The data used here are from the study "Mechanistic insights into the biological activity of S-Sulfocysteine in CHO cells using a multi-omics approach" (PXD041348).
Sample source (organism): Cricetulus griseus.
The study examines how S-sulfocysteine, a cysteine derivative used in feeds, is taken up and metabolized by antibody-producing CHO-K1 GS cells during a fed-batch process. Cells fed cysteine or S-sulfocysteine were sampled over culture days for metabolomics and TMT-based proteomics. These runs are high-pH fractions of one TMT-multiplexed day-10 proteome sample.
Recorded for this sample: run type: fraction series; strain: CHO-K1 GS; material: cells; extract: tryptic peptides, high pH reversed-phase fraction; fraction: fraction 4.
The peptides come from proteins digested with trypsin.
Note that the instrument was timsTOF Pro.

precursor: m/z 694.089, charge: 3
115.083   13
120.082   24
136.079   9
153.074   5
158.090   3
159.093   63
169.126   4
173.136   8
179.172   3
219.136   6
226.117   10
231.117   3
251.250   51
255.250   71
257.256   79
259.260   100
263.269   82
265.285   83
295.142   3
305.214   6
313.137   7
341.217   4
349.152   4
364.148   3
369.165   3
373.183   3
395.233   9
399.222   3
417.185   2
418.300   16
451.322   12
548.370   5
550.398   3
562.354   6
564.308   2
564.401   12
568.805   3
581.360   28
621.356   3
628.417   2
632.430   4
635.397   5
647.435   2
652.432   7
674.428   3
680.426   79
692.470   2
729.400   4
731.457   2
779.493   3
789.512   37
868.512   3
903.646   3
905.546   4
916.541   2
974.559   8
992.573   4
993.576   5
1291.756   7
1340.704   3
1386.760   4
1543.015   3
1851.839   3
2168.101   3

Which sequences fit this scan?
  (tmtpro)-LYVPQSLWPQIK(tmtpro) (confidence 99%)

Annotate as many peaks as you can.
| m/z | ion |
|---|---|
| 159.09 | imm. W |
| 305.21 | whole tag |
| 418.30 | b1 |
| 451.32 | y1 |
| 564.40 | y2 |
| 581.36 | b2 |
| 652.43 | a3 |
| 680.43 | b3 |
| 692.47 | y3 |
| 789.51 | y4 |
| 905.55 | b5 |
| 974.56 | b6-H2O |
| 992.57 | b6 |
| 993.58 | b6 13C |
| 1291.76 | b8 |

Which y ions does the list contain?
y1, y2, y3 and y4.

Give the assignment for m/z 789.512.
The annotation at m/z 789.512 is y4, which stands for the last 4 residues (PQIK), charge 1+.

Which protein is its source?
Multifunctional fusion protein (A0A8C2MZM0), residues 353 to 364 (not unique: other genes encoding it, 2).

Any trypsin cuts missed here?
No, none.